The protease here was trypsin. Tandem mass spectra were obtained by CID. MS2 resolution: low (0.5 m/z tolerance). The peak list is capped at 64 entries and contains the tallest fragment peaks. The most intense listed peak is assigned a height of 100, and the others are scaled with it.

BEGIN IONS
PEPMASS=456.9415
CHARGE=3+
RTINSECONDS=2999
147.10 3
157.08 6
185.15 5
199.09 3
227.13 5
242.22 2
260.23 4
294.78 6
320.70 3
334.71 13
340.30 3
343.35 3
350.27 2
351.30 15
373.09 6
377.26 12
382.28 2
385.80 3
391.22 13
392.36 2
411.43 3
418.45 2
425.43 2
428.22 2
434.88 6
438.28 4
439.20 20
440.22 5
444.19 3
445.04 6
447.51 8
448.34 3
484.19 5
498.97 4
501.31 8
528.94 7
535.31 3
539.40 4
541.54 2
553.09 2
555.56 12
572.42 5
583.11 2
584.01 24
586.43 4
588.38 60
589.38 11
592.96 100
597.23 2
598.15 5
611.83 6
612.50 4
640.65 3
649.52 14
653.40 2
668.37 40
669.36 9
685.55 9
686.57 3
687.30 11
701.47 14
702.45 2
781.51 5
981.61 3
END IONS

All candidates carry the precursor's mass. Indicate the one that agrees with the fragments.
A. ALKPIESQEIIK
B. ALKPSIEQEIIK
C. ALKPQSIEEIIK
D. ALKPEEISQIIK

It's D: ALKPEEISQIIK. Matching the b and y ions to the spectrum gives 11 for A, 11 for B, 11 for C and 22 for D.

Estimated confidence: near certain
Labelled peaks:
592.96 → y_10^2+
588.38 → y_5
668.37 → b_6
584.01 → y_10-18^2+
351.30 → y_6^2+
649.52 → y_11^2+
701.47 → y_6
391.22 → b_7^2+
334.71 → b_6^2+
555.56 → b_10^2+
589.38 → y_5 iso1
669.36 → b_6 iso1
501.31 → y_4
528.94 → y_9^2+
611.83 → b_11^2+
434.88 → b_8^2+
781.51 → b_7
185.15 → b_2
539.40 → b_5
498.97 → b_9^2+
260.23 → y_2
147.10 → y_1
702.45 → y_6 iso1
242.22 → y_2-18